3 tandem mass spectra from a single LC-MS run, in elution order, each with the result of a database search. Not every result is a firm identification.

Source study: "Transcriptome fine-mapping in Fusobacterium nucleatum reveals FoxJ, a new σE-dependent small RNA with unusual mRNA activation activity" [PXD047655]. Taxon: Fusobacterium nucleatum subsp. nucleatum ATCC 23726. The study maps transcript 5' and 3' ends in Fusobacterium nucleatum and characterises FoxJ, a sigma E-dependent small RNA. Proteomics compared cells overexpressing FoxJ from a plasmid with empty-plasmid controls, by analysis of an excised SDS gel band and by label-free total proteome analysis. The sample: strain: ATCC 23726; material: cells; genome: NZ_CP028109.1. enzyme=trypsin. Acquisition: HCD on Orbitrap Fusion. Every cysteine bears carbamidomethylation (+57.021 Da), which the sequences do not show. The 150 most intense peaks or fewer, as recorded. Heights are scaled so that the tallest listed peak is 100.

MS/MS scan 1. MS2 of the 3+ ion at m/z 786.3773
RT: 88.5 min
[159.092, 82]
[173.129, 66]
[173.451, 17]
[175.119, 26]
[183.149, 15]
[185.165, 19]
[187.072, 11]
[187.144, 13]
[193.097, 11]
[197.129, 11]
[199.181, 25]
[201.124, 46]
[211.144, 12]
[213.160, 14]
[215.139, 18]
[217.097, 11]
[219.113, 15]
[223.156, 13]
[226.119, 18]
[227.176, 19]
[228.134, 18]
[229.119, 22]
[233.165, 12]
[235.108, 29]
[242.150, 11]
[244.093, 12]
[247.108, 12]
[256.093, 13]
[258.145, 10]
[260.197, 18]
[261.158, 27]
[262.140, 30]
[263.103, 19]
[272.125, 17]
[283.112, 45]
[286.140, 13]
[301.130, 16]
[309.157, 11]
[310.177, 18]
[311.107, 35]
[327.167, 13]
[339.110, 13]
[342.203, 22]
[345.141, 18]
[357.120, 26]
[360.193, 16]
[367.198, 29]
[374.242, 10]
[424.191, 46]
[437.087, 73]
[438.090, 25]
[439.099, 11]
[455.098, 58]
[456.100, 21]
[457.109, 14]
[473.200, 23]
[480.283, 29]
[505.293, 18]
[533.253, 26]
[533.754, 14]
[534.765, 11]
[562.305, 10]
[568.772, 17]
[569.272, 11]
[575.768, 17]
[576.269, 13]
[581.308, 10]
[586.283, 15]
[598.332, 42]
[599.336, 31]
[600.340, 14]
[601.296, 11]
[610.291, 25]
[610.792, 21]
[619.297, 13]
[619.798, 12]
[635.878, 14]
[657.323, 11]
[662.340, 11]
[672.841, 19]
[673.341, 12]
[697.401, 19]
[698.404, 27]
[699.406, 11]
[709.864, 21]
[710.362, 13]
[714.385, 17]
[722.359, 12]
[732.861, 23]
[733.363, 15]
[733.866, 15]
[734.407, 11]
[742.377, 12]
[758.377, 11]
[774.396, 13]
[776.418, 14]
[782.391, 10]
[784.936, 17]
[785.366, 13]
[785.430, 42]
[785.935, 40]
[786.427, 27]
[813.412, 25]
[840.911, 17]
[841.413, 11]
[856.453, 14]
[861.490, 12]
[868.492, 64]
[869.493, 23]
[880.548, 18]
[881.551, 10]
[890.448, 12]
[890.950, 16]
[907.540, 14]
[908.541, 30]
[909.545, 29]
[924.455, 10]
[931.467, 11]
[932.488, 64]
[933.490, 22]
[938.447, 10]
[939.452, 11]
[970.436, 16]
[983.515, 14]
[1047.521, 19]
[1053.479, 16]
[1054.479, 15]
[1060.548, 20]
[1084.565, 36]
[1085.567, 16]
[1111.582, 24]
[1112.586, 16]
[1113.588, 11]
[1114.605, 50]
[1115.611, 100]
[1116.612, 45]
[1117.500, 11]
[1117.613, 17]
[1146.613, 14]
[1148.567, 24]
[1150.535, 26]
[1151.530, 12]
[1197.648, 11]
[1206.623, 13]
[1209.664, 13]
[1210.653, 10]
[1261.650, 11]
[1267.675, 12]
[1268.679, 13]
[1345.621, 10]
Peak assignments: a2+ (235.108), b2+ (263.103), y2+ (310.177), y3+ (367.198), y4+ (480.283), y12-NH3++ (672.841), y12-NH3++ isotope (673.341), y13++ (709.864), y13++ isotope (710.362), y6+ (758.377), y15++ (840.911), y15++ isotope (841.413), y16++ (890.448), y16++ isotope (890.950)
Peptide: FDN(deam)SLVFDGKSTVSTYDIGYK, probability 40%

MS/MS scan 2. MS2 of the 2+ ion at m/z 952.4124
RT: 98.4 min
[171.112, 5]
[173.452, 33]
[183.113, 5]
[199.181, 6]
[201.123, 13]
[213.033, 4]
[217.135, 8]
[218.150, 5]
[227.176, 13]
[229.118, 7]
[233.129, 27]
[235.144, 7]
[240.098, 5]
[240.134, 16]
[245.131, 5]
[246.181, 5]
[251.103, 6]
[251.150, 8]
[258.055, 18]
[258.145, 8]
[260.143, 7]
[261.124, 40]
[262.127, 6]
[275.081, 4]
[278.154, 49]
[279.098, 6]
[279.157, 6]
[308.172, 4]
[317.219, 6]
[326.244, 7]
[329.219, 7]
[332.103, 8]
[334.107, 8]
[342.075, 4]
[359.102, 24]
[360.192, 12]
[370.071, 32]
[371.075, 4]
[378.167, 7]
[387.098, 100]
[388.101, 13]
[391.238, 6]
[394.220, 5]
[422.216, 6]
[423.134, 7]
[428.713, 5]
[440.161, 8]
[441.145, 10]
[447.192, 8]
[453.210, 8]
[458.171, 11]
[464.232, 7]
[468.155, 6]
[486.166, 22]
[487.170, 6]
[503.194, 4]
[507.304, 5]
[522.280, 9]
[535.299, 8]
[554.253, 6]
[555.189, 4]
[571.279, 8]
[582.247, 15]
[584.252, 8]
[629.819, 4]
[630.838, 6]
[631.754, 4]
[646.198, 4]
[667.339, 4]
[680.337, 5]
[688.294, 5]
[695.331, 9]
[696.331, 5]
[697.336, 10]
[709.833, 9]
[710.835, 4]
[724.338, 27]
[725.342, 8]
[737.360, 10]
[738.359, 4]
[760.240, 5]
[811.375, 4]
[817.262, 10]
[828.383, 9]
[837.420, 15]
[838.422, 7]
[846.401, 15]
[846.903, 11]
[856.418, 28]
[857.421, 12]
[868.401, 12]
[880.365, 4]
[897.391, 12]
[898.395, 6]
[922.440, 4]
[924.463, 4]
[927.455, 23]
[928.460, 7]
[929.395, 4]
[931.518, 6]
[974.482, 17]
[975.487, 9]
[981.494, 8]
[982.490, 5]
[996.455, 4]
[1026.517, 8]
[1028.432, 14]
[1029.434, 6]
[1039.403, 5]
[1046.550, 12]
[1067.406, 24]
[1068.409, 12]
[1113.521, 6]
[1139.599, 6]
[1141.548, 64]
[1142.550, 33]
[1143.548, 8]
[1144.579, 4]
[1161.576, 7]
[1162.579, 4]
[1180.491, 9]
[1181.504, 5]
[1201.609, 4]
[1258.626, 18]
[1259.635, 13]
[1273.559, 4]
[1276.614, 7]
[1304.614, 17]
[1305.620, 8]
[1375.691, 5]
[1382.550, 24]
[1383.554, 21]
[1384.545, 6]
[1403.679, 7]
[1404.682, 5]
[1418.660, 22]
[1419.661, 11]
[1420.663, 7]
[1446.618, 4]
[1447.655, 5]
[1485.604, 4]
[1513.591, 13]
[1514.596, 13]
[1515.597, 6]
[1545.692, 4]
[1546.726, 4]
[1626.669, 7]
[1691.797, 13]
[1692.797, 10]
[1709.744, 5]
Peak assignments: internal GL (171.112), internal IS-H2O (183.113), internal IS (201.123), internal MI-CO (217.135), internal EV (229.118), internal MI (245.131), internal LH (251.150), b2+ (258.055), y2-H2O+ (260.143), y2-NH3+ (261.124), y2-NH3+ isotope (262.127), internal CGG (275.081), y2+ (278.154), y2+ isotope (279.157), internal GLH (308.172), internal CGGG (332.103), internal SDM (334.107), a3+ (359.102), b3-NH3+ (370.071), b3-NH3+ isotope (371.075), b3+ (387.098), b3+ isotope (388.101), y3+ (391.238), internal ISDM (447.192), internal HISD (453.210), a4+ (458.171), b4-H2O+ (468.155), b4+ (486.166), b4+ isotope (487.170), y4+ (522.280), y12++ (629.819), b5+ (646.198), y13++ (709.833), y6+ (724.338), y6+ isotope (725.342), b7+ (760.240), b8+ (817.262), y7+ (837.420), y7+ isotope (838.422), y8+ (974.482), y8+ isotope (975.487), a10+ (1039.403), b10+ (1067.406), b10+ isotope (1068.409), y10+ (1144.579), b11+ (1180.491), b11+ isotope (1181.504), y11+ (1201.609), y12+ (1258.626), y12+ isotope (1259.635), b13+ (1382.550), b13+ isotope (1383.554), b13+ 2nd isotope (1384.545), y13+ (1418.660), y13+ isotope (1419.661), y13+ 2nd isotope (1420.663), a14+ (1485.604), b14+ (1513.591), b14+ isotope (1514.596), b14+ 2nd isotope (1515.597), b15+ (1626.669)
Peptide: CN(-nh3)EVCGGGLHISDMIMK, probability 75%

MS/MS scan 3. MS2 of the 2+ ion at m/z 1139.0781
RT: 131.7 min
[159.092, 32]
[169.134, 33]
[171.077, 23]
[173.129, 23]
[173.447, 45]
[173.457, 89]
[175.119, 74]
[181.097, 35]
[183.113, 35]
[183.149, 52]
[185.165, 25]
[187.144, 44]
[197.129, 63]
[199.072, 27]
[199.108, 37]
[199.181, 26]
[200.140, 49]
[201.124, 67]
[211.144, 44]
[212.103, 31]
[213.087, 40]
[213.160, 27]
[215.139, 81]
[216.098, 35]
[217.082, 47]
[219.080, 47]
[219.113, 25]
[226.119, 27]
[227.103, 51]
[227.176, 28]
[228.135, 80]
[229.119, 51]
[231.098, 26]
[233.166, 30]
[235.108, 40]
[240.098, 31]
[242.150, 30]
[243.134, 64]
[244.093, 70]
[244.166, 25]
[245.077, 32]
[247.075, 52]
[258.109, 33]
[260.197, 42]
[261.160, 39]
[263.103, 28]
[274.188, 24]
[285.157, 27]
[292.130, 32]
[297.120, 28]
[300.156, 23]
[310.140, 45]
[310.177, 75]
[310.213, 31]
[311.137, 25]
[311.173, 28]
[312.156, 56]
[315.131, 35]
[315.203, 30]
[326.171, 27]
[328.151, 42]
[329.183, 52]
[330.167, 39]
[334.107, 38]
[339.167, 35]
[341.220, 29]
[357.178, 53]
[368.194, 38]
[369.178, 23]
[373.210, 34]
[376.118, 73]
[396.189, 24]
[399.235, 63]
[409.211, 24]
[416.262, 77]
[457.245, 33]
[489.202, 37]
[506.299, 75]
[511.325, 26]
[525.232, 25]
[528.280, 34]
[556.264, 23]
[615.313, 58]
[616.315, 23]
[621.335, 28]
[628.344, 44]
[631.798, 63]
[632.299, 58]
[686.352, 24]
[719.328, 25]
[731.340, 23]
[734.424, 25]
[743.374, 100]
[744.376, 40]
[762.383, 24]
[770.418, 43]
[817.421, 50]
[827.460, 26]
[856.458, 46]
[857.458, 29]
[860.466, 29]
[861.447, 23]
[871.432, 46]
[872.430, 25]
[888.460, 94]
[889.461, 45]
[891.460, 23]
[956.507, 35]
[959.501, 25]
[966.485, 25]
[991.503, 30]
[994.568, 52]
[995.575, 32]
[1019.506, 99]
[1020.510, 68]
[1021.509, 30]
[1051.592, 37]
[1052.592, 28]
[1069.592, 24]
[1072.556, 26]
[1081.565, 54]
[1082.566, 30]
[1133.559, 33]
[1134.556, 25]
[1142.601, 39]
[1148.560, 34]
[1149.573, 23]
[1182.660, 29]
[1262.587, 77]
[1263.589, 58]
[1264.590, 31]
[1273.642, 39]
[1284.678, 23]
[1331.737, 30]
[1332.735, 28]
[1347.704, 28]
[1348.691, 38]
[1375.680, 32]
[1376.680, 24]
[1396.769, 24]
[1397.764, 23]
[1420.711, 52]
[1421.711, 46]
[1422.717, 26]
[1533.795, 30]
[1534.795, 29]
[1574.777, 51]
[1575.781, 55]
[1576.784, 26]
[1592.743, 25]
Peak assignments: y1+ (175.119), b2-H2O+ (240.098), b2+ (258.109), b3-H2O+ (297.120), b3+ (315.131), b4-H2O+ (396.189), y4-NH3+ (399.235), y4+ (416.262), y6+ (628.344), y8+ (770.418), y11+ (1142.601), y12+ (1273.642), y13+ (1420.711), y13+ isotope (1421.711), y13+ 2nd isotope (1422.717), y14+ (1533.795), y14+ isotope (1534.795)
Peptide: EQGVTDIIFMCLVAAPDGIAR selected as M+1, probability 90%
Chemical formula: C99H162N26O31S2
Bonds covered: 10 of 20
Taxon: Fusobacterium nucleatum